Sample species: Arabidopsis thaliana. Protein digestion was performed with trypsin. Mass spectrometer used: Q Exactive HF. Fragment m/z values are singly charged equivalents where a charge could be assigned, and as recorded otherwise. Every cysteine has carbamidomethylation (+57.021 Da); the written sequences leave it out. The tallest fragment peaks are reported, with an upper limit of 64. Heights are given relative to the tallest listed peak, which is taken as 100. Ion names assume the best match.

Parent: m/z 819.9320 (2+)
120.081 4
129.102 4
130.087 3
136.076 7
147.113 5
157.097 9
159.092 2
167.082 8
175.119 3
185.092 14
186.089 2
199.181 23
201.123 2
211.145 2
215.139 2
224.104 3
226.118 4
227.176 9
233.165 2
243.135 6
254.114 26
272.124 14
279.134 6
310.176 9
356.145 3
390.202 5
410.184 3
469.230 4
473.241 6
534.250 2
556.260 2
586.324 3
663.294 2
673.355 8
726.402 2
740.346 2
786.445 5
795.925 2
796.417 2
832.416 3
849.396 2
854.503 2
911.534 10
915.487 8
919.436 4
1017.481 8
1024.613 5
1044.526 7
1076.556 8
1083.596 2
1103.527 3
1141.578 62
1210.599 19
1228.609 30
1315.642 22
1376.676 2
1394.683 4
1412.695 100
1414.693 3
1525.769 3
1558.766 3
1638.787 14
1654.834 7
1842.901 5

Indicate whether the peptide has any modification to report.
None to report.

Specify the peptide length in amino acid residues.
Number of residues: 14.

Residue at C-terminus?
K = lysine.

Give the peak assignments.
1412.695: y12 | 1141.578: y9 | 1228.609: y10 | 254.114: int. PSS-H2O | 199.181: a2 | 1315.642: y11 | 1210.599: y10-H2O | 272.124: int. PSS | 185.092: int. PS | 157.097: int. PS-CO | 227.176: b2 | 310.176: y2 | 673.355: y5 | 915.487: y7 | 167.082: int. PS-H2O | 136.076: immonium Y | 1044.526: y8 | 473.241: y3 | 243.135: int. EL | 147.113: y1 | 786.445: y6 | 1394.683: y12-H2O | 129.102: y1-H2O | 469.230: int. PEEL | 1525.769: y13 | 586.324: y4 | 356.145: int. PEE | 130.087: y1-NH3 | 201.123: int. LS | 215.139: int. EL-CO | 556.260: int. PEELS | 211.145: int. LP

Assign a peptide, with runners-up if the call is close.
LLPSSPEELSLYYK 99%

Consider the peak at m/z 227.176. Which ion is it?
m/z 227.176 is due to b2, that is, the first 2 residues (LL), charge 1+.

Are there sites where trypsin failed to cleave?
There are none.

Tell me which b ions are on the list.
b2.